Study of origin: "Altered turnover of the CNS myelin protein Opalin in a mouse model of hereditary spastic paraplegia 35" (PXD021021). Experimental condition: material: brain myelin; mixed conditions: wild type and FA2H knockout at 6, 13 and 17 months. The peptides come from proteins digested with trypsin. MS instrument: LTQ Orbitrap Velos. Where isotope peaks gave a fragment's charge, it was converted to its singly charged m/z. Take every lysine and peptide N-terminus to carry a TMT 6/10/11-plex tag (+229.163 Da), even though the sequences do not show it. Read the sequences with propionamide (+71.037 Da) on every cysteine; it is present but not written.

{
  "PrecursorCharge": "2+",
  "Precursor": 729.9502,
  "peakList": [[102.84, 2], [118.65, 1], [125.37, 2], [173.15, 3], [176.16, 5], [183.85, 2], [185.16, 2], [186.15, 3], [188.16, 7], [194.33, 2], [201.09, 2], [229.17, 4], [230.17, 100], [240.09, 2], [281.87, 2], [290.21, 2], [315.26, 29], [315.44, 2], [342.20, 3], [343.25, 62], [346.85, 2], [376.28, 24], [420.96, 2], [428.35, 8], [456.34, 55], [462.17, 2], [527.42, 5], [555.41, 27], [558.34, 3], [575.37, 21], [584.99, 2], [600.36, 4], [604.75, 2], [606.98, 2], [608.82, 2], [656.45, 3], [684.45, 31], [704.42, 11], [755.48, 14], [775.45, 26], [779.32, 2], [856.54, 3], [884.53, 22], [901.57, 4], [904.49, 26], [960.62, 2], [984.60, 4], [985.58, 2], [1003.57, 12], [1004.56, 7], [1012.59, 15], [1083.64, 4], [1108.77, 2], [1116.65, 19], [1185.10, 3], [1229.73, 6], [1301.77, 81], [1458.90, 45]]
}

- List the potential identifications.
  1. LLVEAEQAK 99%

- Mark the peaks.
  201.09  int. EA
230.17  intact tag
315.26  a1
342.20  int. LVE
343.25  b1
376.28  y1
428.35  a2
456.34  b2
555.41  b3
558.34  y3-NH3
575.37  y3
684.45  b4
704.42  y4
755.48  b5
775.45  y5
856.54  a6
884.53  b6
904.49  y6
984.60  a7
1003.57  y7
1012.59  b7
1116.65  y8
1458.90  precursor

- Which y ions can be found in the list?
  y1, y3, y4, y5, y6, y7 and y8.

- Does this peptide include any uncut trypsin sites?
  None present.